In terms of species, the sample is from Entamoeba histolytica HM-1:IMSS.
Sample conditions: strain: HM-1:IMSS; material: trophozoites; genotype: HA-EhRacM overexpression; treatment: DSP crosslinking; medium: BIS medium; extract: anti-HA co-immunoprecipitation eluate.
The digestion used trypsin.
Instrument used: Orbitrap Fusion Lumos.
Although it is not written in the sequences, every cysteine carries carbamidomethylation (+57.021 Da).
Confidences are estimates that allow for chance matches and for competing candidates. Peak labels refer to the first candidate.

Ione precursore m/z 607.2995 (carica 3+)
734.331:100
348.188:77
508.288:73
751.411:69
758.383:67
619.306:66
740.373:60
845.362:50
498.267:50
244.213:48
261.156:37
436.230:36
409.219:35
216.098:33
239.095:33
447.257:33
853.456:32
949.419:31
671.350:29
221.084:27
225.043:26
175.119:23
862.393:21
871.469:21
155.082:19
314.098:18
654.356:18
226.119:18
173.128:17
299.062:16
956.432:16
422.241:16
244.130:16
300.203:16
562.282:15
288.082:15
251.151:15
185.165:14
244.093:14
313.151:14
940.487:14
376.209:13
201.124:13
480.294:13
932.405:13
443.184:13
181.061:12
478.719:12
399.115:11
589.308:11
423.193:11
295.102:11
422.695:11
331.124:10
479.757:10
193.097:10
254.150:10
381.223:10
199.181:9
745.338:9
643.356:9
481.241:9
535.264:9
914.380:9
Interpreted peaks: {"y2": 261.156, "y3": 348.188, "y4": 447.257, "y5": 562.282, "y6": 619.306, "y7": 734.331, "y8": 862.393, "y9": 949.419, "b4": 409.219, "b5": 508.288, "b6": 671.350, "b7": 758.383, "b8": 871.469, "b9^2+": 479.757, "y2-NH3": 244.130, "y8-NH3": 845.362, "y8-H2O^2+": 422.695, "y9-NH3": 932.405, "b3-H2O": 254.150, "b7-H2O": 740.373, "b8-H2O": 853.456, "b9-H2O": 940.487, "b10-NH3^2+": 535.264, "a4": 381.223, "a5": 480.294, "a6": 643.356, "internal SL-CO": 173.128, "internal SL": 201.124, "internal SQ": 216.098, "internal QD": 244.093, "internal IH": 251.151, "internal DGD": 288.082, "internal SQD": 331.124, "y8-H2O^2+ isotope": 423.193}
Top candidate: GTIHVYSLSQDGDVSNK (confident)
Elemental formula: C77H122N22O29
Intensity explained: 62%
Bonds covered: 12 of 16
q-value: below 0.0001
Neutral mass: 1818.877 Da
Residues the ladder does not order: G1-H4, N16-K17